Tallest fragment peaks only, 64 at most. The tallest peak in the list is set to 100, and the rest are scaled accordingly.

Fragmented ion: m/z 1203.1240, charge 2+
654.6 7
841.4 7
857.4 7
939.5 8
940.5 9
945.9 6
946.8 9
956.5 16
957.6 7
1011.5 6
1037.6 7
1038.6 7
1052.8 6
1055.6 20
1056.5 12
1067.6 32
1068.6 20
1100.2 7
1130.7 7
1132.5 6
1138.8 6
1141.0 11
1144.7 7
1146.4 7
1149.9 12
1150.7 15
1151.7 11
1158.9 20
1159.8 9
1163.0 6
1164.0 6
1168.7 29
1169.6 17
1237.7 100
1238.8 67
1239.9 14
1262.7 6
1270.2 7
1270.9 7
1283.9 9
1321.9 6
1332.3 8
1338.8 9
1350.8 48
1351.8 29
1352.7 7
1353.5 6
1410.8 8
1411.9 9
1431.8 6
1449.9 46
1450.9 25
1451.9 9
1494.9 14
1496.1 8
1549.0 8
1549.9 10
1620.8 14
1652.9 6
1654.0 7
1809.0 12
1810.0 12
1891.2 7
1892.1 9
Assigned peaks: 1067.6 y11 | 1237.7 y13 | 1350.8 y14 | 1449.9 y15 | 1549.0 y16 | 1891.2 y20 | 857.4 b9 | 956.5 b10 | 1055.6 b11 | 1168.7 b12 | 1338.8 b14 | 1494.9 b15 | 1652.9 b17 | 1809.0 b19 | 1158.9 b24^2+ | 1431.8 y15-18 | 939.5 b10-17 | 1037.6 b11-18 | 1150.7 b12-18 | 1321.9 b14-17 | 957.6 b10 13C | 1056.5 b11 13C | 1068.6 y11 13C | 1151.7 b12-18 13C | 1169.6 b12 13C | 1238.8 y13 13C | 1351.8 y14 13C | 1450.9 y15 13C | 1549.9 y16 13C | 1654.0 b17 13C | 1810.0 b19 13C | 1892.1 y20 13C
Likeliest peptide: DLGNDPSSAVVIGIRGTGVSFSSVA
P(correct): 0.90
Elemental formula: C103H169N29O37; Error: +4.2 ppm; Bond coverage: 10 of 24; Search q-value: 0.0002

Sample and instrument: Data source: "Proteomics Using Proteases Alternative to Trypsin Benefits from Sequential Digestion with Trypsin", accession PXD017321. Species of origin: Schizosaccharomyces pombe OY26. Sample details: strain: oy26; material: whole cell lysate; extract: in-gel digest with AspN. Protease for the digest: Asp-N. Instrument used: LTQ Orbitrap Elite. Fragmentation used: CID. MS2 resolution: low (0.5 m/z tolerance).